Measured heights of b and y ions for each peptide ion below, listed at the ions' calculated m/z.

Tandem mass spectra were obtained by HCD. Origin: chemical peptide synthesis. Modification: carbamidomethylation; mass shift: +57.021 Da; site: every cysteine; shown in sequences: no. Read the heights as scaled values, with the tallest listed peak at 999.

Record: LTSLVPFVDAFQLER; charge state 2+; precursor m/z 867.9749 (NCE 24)
215.139 / 54 (b2)
302.171 / 45 (b3)
415.255 / 200 (b4)
514.324 / 309 (b5)
611.317 / 102 (y10^2)
660.851 / 23 (y11^2)
763.410 / 28 (y6)
878.437 / 43 (y7)
977.505 / 20 (y8)
1221.626 / 999 (y10)
1320.695 / 47 (y11)
1520.811 / 26 (y13)

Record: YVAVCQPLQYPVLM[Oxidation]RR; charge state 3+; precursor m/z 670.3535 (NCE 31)
175.119 / 171 (y1)
263.139 / 659 (b2)
334.176 / 373 (b3)
433.245 / 22 (b4)
539.795 / 18 (y8^2)
644.863 / 521 (y10^2)
708.893 / 137 (y11^2)
787.461 / 22 (y6)
788.908 / 681 (y12^2)
838.442 / 298 (y13^2)
873.961 / 999 (y14^2)
923.495 / 86 (y15^2)
1078.583 / 16 (y8)
1288.719 / 23 (y10)

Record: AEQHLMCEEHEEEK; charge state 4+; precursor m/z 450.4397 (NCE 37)
147.113 / 999 (y1)
201.087 / 492 (b2)
276.155 / 810 (y2)
336.153 / 274 (y5^2)
405.198 / 263 (y3)
466.204 / 177 (b4)
534.241 / 645 (y4)
545.211 / 325 (y8^2)
610.732 / 354 (y9^2)
667.274 / 134 (y10^2)
671.299 / 824 (y5)
929.385 / 423 (y7)
1089.415 / 466 (y8)
1220.456 / 224 (y9)

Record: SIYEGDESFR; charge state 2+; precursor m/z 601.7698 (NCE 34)
175.119 / 270 (y1)
201.123 / 751 (b2)
409.219 / 82 (y3)
538.262 / 331 (y4)
710.310 / 836 (y6)
839.353 / 511 (y7)
1002.416 / 999 (y8)

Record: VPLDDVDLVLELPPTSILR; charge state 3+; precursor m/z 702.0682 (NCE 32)
175.119 / 50 (y1)
197.128 / 19 (b2)
310.213 / 16 (b3)
343.713 / 12 (y6^2)
392.240 / 438 (y7^2)
488.319 / 21 (y4)
540.266 / 76 (b5)
589.367 / 92 (y5)
639.335 / 29 (b6)
686.420 / 159 (y6)
754.362 / 108 (b7)
783.472 / 999 (y7)
867.446 / 369 (b8)
896.556 / 91 (y8)
966.514 / 355 (b9)
1025.599 / 50 (y9)
1079.598 / 72 (b10)
1138.683 / 13 (y10)
1208.641 / 81 (b11)

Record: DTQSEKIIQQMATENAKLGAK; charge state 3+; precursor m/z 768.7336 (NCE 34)
147.113 / 797 (y1)
217.082 / 436 (b2)
218.150 / 219 (y2)
275.171 / 374 (y3)
345.140 / 330 (b3)
388.255 / 454 (y4)
432.173 / 189 (b4)
466.264 / 139 (y9^2)
501.783 / 143 (y10^2)
516.350 / 425 (y5)
522.272 / 228 (b9^2)
561.215 / 214 (b5)
567.303 / 127 (y11^2)
586.301 / 228 (b10^2)
587.388 / 206 (y6)
687.340 / 139 (b12^2)
701.430 / 458 (y7)
802.385 / 999 (b14^2)
802.394 / 999 (b7)
830.473 / 500 (y8)
872.493 / 194 (y16^2)
915.478 / 680 (b8)
931.521 / 920 (y9)
980.530 / 114 (y18^2)
1002.558 / 992 (y10)
1043.537 / 336 (b9)
1044.560 / 177 (y19^2)
1133.598 / 386 (y11)
1171.595 / 138 (b10)
1389.715 / 95 (y13)

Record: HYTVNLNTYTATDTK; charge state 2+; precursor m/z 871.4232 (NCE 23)
147.113 / 45 (y1)
248.160 / 387 (y2)
301.130 / 999 (b2)
363.187 / 78 (y3)
402.177 / 141 (b3)
464.235 / 105 (y4)
501.246 / 149 (b4)
535.272 / 95 (y5)
604.291 / 20 (b10^2)
615.289 / 102 (b5)
636.320 / 123 (y6)
670.838 / 17 (y12^2)
690.333 / 10 (b12^2)
721.362 / 10 (y13^2)
728.373 / 140 (b6)
798.370 / 62 (b14^2)
799.383 / 85 (y7)
802.894 / 188 (y14^2)
842.416 / 79 (b7)
900.431 / 94 (y8)
943.463 / 58 (b8)
1014.474 / 215 (y9)
1106.526 / 80 (b9)
1127.558 / 117 (y10)
1207.574 / 62 (b10)
1241.601 / 287 (y11)
1278.611 / 57 (b11)
1340.669 / 189 (y12)
1379.659 / 65 (b12)
1441.717 / 946 (y13)
1494.686 / 277 (b13)
1595.734 / 37 (b14)
1604.780 / 161 (y14)

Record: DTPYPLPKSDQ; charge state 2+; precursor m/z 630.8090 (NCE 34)
147.076 / 51 (y1)
217.082 / 58 (b2)
262.103 / 9 (y2)
287.645 / 6 (y5^2)
314.135 / 58 (b3)
349.135 / 22 (y3)
392.714 / 124 (y7^2)
474.245 / 48 (y8^2)
477.230 / 34 (y4)
522.772 / 26 (y9^2)
573.295 / 3 (y10^2)
574.283 / 999 (y5)
687.367 / 72 (y6)
784.420 / 629 (y7)
947.483 / 55 (y8)
999.515 / 2 (b9)
1044.536 / 33 (y9)
1114.542 / 4 (b10)

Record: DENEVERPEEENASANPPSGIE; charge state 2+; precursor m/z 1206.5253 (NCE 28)
488.162 / 9 (b4)
502.251 / 44 (y5)
587.231 / 9 (b5)
599.304 / 999 (y6)
713.346 / 86 (y7)
771.321 / 13 (b13^2)
871.416 / 15 (y9)
872.374 / 42 (b7)
907.377 / 14 (b16^2)
955.904 / 18 (b17^2)
1004.430 / 11 (b18^2)
1076.457 / 12 (b20^2)
1098.470 / 16 (b9)
1132.999 / 23 (b21^2)
1227.512 / 14 (b10)
1541.635 / 10 (b13)

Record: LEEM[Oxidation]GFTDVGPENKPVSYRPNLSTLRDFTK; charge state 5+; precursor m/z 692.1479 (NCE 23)
147.113 / 51 (y1)
243.134 / 999 (b2)
372.177 / 223 (b3)
395.229 / 53 (y3)
519.212 / 124 (b4)
576.233 / 39 (b5)
632.011 / 165 (y16^3)
674.709 / 28 (y17^3)
712.724 / 48 (y18^3)
723.302 / 67 (b6)
788.089 / 198 (y20^3)
807.096 / 274 (y21^3)
840.119 / 76 (y22^3)
849.452 / 18 (y14^2)
878.461 / 85 (y23^3)
912.143 / 120 (y24^3)
939.376 / 107 (b8)
947.513 / 79 (y16^2)
980.173 / 96 (y26^3)
1038.445 / 26 (b9)

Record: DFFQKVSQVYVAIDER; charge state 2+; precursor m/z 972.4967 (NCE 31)
175.119 / 109 (y1)
263.103 / 353 (b2)
304.162 / 660 (y2)
410.171 / 246 (b3)
419.188 / 155 (y3)
532.273 / 88 (y4)
538.230 / 165 (b4)
603.310 / 276 (y5)
666.325 / 65 (b5)
702.378 / 136 (y6)
703.886 / 206 (y12^2)
765.393 / 425 (b6)
767.915 / 70 (y13^2)
841.449 / 112 (y14^2)
852.425 / 73 (b7)
865.441 / 414 (y7)
914.983 / 88 (y15^2)
964.510 / 417 (y8)
980.484 / 34 (b8)
1079.552 / 72 (b9)
1092.568 / 202 (y9)
1179.600 / 999 (y10)
1242.615 / 22 (b10)
1278.669 / 619 (y11)
1341.684 / 36 (b11)
1406.764 / 222 (y12)
1534.822 / 52 (y13)
1640.832 / 15 (b14)

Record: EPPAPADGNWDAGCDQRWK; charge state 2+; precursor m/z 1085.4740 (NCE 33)
617.352 / 842 (y4)
732.379 / 167 (y5)
746.823 / 195 (y12^2)
888.381 / 999 (y15^2)
892.409 / 149 (y6)
949.431 / 383 (y7)
972.426 / 209 (y17^2)
1020.468 / 683 (y8)
1020.953 / 517 (y18^2)
1135.495 / 405 (y9)
1321.574 / 218 (y10)
1492.639 / 646 (y12)
1607.666 / 134 (y13)
1775.755 / 422 (y15)
1943.845 / 260 (y17)